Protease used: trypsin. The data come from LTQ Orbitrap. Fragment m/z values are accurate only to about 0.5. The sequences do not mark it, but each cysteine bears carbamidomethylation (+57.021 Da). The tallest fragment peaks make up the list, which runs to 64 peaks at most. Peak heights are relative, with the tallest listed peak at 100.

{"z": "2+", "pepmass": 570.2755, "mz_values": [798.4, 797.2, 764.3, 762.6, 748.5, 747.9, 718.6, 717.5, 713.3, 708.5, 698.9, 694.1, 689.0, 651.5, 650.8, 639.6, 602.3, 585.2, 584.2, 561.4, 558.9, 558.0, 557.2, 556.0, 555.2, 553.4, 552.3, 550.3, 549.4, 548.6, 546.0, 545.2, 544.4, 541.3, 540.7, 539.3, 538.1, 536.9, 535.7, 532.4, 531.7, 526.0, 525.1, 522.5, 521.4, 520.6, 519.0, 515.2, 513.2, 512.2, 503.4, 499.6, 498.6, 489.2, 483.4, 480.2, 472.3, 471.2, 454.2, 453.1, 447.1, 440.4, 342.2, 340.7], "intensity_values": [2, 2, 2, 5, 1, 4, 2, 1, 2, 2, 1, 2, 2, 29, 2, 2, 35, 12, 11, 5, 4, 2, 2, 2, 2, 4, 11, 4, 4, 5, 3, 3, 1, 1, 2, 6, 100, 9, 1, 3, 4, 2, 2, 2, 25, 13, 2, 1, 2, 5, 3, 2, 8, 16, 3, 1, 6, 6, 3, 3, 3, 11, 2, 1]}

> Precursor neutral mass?
In daltons, 1138.536, from (m/z − 1.00728) × 2.

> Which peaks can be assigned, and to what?
538.1	y4
602.3	b6
651.5	y5
521.4	p-H3PO4++
489.2	b5
585.2	b6-NH3
584.2	b6-H2O
440.4	y4-H3PO4
471.2	b5-H2O
764.3	y6
342.2	y2

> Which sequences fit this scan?
SSSNLIPVS[+79.9663]R (prob. 0.99)

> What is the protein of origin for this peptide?
Probable receptor-like protein kinase At5g18500 (At5g18500, Q8LEB6), residues 49 to 58 (other genes whose proteins hold it: 1).

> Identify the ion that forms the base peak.
The ion y4 gives the peak at m/z 538.1; it corresponds to the last 4 residues (PVSR), charge 1+.

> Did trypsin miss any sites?
No missed cleavages.